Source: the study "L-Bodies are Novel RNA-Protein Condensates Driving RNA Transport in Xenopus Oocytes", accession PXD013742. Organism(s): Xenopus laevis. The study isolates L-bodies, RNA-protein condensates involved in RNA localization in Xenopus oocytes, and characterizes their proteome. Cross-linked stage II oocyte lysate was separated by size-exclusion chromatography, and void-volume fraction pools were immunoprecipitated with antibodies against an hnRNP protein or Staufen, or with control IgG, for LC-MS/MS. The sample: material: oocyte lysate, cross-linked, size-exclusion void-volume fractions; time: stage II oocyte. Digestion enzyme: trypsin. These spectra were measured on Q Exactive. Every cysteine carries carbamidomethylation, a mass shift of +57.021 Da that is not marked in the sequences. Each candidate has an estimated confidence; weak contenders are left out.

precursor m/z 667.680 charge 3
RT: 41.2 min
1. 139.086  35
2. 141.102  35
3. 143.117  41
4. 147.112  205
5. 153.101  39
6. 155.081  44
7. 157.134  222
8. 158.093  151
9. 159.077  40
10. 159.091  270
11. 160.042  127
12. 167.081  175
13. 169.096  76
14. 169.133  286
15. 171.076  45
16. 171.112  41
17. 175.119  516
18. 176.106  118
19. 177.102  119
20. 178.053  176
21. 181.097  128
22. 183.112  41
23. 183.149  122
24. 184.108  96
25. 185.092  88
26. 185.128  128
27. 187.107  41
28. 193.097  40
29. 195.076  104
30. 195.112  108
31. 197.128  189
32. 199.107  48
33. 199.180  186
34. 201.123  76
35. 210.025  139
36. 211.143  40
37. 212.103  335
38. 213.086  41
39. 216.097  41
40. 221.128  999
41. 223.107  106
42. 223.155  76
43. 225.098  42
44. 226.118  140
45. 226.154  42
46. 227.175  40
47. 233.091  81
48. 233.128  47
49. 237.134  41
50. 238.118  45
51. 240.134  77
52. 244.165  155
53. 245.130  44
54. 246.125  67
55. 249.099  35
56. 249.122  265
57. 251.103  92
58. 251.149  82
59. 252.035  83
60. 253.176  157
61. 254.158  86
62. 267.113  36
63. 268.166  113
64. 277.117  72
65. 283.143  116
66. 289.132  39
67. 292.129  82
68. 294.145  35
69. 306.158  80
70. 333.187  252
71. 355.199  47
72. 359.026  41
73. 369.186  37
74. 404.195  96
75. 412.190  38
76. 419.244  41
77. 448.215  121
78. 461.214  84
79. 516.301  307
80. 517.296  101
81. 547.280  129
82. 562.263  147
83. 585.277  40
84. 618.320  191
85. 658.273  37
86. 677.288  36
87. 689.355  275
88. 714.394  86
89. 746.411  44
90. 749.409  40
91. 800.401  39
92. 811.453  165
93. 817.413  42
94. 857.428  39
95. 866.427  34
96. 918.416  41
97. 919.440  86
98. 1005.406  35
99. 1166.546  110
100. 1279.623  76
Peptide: LASTLVHLGEYQAAVDSAR (confidence 90%)
Theoretical neutral mass: 2000.0327 Da
Intensity explained: 22%
Measured neutral mass: 2000.018 Da
Order not shown by the fragments: L1-A2, S3-H7, G9-Y11, S17-A18
Identified fragments:
mz,ion
157.134,a2
158.093,y1-NH3
175.119,y1
185.128,b2
216.097,y4-NH3 2+
244.165,a3
333.187,y3
355.199,b4-H2O
448.215,y4
547.280,y5
618.320,y6
689.355,y7
817.413,y8
1166.546,y11
1279.623,y12